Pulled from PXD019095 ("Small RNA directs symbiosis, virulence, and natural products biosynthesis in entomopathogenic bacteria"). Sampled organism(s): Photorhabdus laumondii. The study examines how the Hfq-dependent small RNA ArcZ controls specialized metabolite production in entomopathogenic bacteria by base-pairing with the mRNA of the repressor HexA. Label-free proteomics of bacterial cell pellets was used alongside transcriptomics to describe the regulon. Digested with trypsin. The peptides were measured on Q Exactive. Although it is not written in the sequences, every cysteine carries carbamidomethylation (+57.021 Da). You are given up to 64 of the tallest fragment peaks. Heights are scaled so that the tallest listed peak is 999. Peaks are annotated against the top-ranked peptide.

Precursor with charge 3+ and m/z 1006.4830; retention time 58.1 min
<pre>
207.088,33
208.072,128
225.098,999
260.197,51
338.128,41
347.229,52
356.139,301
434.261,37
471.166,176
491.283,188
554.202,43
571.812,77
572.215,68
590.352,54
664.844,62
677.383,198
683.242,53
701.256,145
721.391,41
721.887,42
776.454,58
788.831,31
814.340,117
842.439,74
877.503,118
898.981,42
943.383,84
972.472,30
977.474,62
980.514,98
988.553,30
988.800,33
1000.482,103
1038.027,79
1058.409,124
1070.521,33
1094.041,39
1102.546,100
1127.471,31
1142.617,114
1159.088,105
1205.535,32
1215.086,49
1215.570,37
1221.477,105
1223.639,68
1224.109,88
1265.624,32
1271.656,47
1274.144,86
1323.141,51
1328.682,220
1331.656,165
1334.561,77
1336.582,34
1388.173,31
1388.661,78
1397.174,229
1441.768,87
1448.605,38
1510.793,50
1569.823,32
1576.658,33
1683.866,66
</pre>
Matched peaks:
* 260.197 = y2
* 347.229 = y3
* 434.261 = y4
* 491.283 = y5
* 590.352 = y6
* 677.383 = y7
* 776.454 = y8
* 877.503 = y9
* 1142.617 = y11
* 571.812 = y11(2+)
* 1271.656 = y12
* 1328.682 = y13
* 664.844 = y13(2+)
* 1441.768 = y14
* 721.391 = y14(2+)
* 1569.823 = y15
* 1683.866 = y16
* 842.439 = y16(2+)
* 898.981 = y17(2+)
* 980.514 = y18(2+)
* 1038.027 = y19(2+)
* 1102.546 = y20(2+)
* 1159.088 = y21(2+)
* 1274.144 = y23(2+)
* 1331.656 = y24(2+)
* 1397.174 = y25(2+)
* 977.474 = y26(3+)
* 225.098 = b2
* 356.139 = b3
* 471.166 = b4
* 572.215 = b5
* 701.256 = b6
* 814.340 = b7
* 943.383 = b8
* 1058.409 = b9
* 1221.477 = b10
* 1334.561 = b11
* 1448.605 = b12
* 1576.658 = b13
* 788.831 = b13(2+)
* 1094.041 = y20-17(2+)
* 1215.086 = y22-17(2+)
* 1265.624 = y23-17(2+)
* 1323.141 = y24-17(2+)
* 1388.173 = y25-18(2+)
* 1388.661 = y25-17(2+)
* 207.088 = b2-18
* 338.128 = b3-18
* 554.202 = b5-18
* 683.242 = b6-18
* 1205.535 = b21-18(2+)
* 1000.482 = p-18(3+)
* 721.887 = y14(2+) isotope
* 1215.570 = y22-17(2+) isotope
Likeliest peptide: SHMDTELEDYLNQLGEHQTVSVGSSLK (confidence 99%)
Mods: none; Error: +6.2 ppm; Explained intensity: 91%; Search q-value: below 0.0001; Source protein: 3'(2'),5'-bisphosphate nucleotidase CysQ (cysQ, A0A6L9JSW5); Location: 158-184; Species: Photorhabdus laumondii; Order not fixed by the main ion series: H17-Q18, L26-K27